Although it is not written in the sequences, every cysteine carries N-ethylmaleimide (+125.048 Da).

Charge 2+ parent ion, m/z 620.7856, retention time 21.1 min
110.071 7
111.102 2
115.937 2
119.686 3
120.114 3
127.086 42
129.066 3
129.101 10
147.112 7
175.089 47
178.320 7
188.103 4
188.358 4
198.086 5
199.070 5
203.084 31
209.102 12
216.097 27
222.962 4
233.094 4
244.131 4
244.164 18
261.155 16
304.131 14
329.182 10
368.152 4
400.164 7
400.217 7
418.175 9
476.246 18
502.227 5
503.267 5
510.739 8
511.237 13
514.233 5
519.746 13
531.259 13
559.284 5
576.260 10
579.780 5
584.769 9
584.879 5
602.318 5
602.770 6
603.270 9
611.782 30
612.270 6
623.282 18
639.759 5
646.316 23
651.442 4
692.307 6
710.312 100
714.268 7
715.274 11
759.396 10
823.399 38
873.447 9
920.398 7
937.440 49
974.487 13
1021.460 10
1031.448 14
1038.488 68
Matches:
1) AMTNLSM(ox)SQNK | near certain
PTMs: oxidation on M7; Formula: C48H85N15O19S2; Explained intensity: 76%; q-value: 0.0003
Annotated peaks:
m/z 710.312: y6
m/z 1038.488: y9
m/z 937.440: y8
m/z 175.089: a2
m/z 823.399: y7
m/z 203.084: b2
m/z 611.782: p-H2O++
m/z 216.097: int. TN
m/z 646.316: y6-CH4SO
m/z 476.246: y4
m/z 623.282: y5
m/z 261.155: y2
m/z 304.131: b3
m/z 974.487: y9-CH4SO
m/z 511.237: y9-NH3++
m/z 531.259: b5
m/z 519.746: y9++
m/z 129.101: y1-H2O
m/z 576.260: y10-H2O++
m/z 759.396: y7-CH4SO
m/z 329.182: int. TNL
m/z 1021.460: y9-NH3
m/z 418.175: b4
m/z 873.447: y8-CH4SO
m/z 510.739: y9-H2O++
m/z 400.164: b4-H2O
m/z 147.112: y1
m/z 692.307: y6-H2O
m/z 612.270: p-NH3++
m/z 503.267: a5
m/z 198.086: int. TN-H2O
m/z 559.284: y5-CH4SO
m/z 514.233: b5-NH3
m/z 233.094: int. MT
m/z 244.131: y2-NH3
m/z 188.103: int. TN-CO

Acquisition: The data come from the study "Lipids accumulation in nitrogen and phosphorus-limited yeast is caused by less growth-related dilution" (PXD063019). The study covers Yarrowia lipolytica and Rhodotorula toruloides. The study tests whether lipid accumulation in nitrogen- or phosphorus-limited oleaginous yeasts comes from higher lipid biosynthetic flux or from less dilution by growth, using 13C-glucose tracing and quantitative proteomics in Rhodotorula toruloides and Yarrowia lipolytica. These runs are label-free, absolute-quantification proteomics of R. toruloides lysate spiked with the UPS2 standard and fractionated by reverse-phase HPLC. Sample details: strain: IFO0880; material: cells; method: label-free data-dependent acquisition, Orbitrap Fusion Lumos. Proteins were cut into peptides with trypsin. Peptide fragmentation: HCD.